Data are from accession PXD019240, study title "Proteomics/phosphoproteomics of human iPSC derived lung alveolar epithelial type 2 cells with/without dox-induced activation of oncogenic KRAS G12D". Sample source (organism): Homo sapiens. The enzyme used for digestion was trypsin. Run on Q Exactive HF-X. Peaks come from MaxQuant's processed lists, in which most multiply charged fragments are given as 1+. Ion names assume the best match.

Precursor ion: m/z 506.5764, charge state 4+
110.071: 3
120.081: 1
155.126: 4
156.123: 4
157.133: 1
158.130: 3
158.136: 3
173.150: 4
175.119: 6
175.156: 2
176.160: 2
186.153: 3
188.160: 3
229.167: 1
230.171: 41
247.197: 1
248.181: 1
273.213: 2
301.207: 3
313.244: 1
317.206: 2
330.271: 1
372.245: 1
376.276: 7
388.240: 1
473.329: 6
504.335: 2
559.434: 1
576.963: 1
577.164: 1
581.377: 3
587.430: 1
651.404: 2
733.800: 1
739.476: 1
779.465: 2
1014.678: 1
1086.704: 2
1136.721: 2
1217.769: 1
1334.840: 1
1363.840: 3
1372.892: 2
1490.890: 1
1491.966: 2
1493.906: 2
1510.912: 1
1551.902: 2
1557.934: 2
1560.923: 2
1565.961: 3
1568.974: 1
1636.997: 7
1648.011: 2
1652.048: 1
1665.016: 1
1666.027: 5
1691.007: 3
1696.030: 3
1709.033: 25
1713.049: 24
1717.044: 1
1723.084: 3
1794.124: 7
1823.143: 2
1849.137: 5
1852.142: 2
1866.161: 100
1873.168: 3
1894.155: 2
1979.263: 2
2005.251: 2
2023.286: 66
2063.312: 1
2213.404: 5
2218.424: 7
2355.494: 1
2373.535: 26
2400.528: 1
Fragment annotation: 376.276 [y1] | 504.335 [y2] | 651.404 [y3] | 779.465 [y4] | 1136.721 [y5] | 1652.048 [y8] | 1723.084 [y9] | 301.207 [b1] | 372.245 [b2] | 1372.892 [b7] | 1648.011 [b9] | 273.213 [a1] | 2023.286 [precursor] | 120.081 [immonium F] | 230.171 [cleaved tag]
Possible identities:
1. [TMT6plex]-AAGTK[TMT6plex]K[TMT6plex]QFQK[TMT6plex], probability 90%
Formula: C81[13C]16H163N19[15N]4O22
Precursor error: +0.2 ppm
Protein match: Small ribosomal subunit protein uS17 (RPS11, P62280)
Protein positions: 148-157
Neutral mass: 2022.276 Da
Stretches of unproven order: G3-K5